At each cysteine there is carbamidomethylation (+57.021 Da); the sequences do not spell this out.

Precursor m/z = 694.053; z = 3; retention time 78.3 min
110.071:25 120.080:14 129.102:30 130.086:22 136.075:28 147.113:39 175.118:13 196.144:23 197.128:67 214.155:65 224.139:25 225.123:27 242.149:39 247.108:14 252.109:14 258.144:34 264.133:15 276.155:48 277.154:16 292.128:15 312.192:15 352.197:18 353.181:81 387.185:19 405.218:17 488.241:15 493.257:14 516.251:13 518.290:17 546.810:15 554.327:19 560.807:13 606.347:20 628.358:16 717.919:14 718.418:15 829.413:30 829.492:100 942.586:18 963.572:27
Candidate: QLQYLLQNHLPTLLEEK
ID confidence: 0.90
PTMs: none
Backbone bonds with an ion: 4 of 16
Precursor neutral mass: 2079.137 Da
Residues whose order the peaks leave open: Q1-L2, Q3-L13, L14-E15
Fragment matches:
110.071 25 imm(H)
120.080 14 none
129.102 30 y1-H2O
130.086 22 y1-NH3
136.075 28 imm(Y)
147.113 39 y1
175.118 13 none
196.144 23 none
197.128 67 none
214.155 65 a2
224.139 25 b2-H2O
225.123 27 b2-NH3
242.149 39 b2
247.108 14 none
252.109 14 internal NH
258.144 34 y2-H2O
264.133 15 internal QY-CO
276.155 48 y2
277.154 16 internal YL
292.128 15 internal QY
312.192 15 internal LPT
352.197 18 b3-H2O
353.181 81 b3-NH3
387.185 19 y3-H2O
405.218 17 none
488.241 15 none
493.257 14 none
516.251 13 b4-NH3
518.290 17 y4
546.810 15 none
554.327 19 none
560.807 13 b9-H2O^2
606.347 20 none
628.358 16 none
717.919 14 none
718.418 15 none
829.413 30 none
829.492 100 none
942.586 18 none
963.572 27 none

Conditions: Origin (species): Homo sapiens. Sample conditions: clinical group: histologically normal; time: adult; material: adrenal gland; extract: SDS-PAGE gel protein fractionation; method: gel fractionation, LTQ Orbitrap Elite; fraction: 06. Protein digestion was performed with trypsin. MS/MS fragmentation: HCD.